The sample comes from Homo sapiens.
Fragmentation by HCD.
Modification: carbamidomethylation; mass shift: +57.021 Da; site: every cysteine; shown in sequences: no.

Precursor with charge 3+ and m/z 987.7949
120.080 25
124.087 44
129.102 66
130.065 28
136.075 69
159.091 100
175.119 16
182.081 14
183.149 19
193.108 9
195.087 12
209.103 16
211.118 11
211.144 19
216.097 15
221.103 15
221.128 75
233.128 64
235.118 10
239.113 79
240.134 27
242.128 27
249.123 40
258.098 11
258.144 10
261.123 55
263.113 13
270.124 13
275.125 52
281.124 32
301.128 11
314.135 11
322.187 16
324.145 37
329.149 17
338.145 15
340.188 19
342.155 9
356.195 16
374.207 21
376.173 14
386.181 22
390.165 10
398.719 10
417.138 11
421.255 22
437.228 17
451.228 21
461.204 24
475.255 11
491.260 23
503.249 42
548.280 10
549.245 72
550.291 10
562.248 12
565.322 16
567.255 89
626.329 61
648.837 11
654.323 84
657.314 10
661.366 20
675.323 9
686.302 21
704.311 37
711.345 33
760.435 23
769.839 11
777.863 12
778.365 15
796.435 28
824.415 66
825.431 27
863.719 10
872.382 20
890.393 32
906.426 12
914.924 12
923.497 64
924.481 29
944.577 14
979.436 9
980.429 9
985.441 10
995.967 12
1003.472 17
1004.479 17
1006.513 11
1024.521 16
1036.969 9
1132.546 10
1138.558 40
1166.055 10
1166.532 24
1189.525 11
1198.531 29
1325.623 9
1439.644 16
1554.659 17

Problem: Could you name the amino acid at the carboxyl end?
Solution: The residue is tyrosine (Y).

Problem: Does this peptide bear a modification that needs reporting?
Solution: Yes. Mods: oxidation on M14.

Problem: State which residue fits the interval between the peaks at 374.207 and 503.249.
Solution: For a gap of 129.042, the match is glutamate (E), with residue mass 129.043.

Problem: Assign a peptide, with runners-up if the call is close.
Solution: YPIEHGIITNWDDM[+15.9949]EKIWHHTFY (secure)

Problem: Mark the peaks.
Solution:
159.091	W immonium
567.255	y(4)
654.323	b(11)-NH3²⁺
549.245	y(4)-H2O
136.075	Y immonium
923.497	b(8)
233.128	a(2)
261.123	b(2)
275.125	y(4)-H2O²⁺
503.249	b(4)
704.311	y(5)
711.345	b(12)-H2O²⁺
890.393	y(6)
120.080	F immonium
461.204	WHH internal
386.181	HTF internal
421.255	HGII internal
686.302	y(5)-H2O
374.207	b(3)
872.382	y(6)-H2O
340.188	PIE internal
1004.479	y(7)+i
329.149	y(2)
1003.472	y(7)
437.228	IWH internal
565.322	KIWH internal
356.195	b(3)-H2O
778.365	b(13)²⁺+i
182.081	y(1)
376.173	HHT internal
562.248	WHHT internal
777.863	b(13)²⁺
417.138	WDD internal
475.255	a(4)